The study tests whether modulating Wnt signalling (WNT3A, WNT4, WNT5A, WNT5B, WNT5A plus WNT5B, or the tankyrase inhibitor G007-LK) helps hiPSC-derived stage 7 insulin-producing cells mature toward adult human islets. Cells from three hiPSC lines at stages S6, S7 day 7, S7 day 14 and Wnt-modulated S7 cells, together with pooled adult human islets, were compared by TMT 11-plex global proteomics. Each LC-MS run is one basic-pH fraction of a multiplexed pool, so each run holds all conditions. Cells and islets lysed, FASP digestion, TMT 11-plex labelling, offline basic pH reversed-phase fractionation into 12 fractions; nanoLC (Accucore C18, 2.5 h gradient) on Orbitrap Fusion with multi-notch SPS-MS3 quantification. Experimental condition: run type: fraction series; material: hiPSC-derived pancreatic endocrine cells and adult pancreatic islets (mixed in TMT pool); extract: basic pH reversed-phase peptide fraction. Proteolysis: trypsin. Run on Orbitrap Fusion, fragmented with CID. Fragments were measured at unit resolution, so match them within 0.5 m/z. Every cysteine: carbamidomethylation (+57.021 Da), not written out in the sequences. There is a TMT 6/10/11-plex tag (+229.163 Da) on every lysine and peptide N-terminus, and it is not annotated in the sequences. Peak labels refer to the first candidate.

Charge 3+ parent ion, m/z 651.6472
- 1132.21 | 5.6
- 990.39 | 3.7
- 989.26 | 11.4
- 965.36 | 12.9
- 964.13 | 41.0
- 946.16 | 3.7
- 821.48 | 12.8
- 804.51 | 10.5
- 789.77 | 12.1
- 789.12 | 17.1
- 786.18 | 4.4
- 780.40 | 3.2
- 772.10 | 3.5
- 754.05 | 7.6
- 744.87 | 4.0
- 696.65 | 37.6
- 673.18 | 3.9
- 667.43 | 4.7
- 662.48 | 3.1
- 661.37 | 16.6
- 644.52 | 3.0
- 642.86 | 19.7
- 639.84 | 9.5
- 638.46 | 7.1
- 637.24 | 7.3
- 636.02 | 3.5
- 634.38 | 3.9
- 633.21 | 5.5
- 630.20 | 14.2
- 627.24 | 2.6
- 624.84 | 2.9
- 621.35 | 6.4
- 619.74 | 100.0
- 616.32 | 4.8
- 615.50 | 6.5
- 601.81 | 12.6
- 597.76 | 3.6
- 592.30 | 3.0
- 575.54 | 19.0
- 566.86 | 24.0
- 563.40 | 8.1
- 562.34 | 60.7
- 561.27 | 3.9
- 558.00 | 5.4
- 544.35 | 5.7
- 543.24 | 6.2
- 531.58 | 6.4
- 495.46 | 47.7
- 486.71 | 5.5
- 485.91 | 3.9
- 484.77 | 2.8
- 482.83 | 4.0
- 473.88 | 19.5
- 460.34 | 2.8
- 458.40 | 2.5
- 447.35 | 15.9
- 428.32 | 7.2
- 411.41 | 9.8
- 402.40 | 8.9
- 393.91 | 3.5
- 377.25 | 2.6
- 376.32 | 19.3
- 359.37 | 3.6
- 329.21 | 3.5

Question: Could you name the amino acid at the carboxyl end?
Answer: K, that is, lysine.

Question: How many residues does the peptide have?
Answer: Residue count: 13.

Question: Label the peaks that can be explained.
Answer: 376.32 (y1 +K), 447.35 (y2 +A), 562.34 (y3 +D), 661.37 (y4 +V), 821.48 (y5 +C), 411.41 (y5^2), 495.46 (y7^2 +PA), 575.54 (y8^2 +C), 667.43 (y10^2 +PS), 460.34 (b2 +ET), 482.83 (b6^2), 696.65 (b10^2), 473.88 (b6-H2O^2), 744.87 (b11-H2O^2), 592.30 (a3), 789.12 (y12-H2O^2 or b12^2), 804.51 (b5 or y5-NH3), 377.25 (y1 M+1), 563.40 (y3 M+1), 662.48 (y4 M+1)

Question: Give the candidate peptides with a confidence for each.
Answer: ETCPSCPACVDAK
Confidence in the match: almost certain

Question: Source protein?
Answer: Rho GTPase-activating protein 35 (ARHGAP35, Q9NRY4), residues 557 to 569.

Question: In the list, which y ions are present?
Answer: y1, y2, y3, y4, y5, y7, y8 and y10.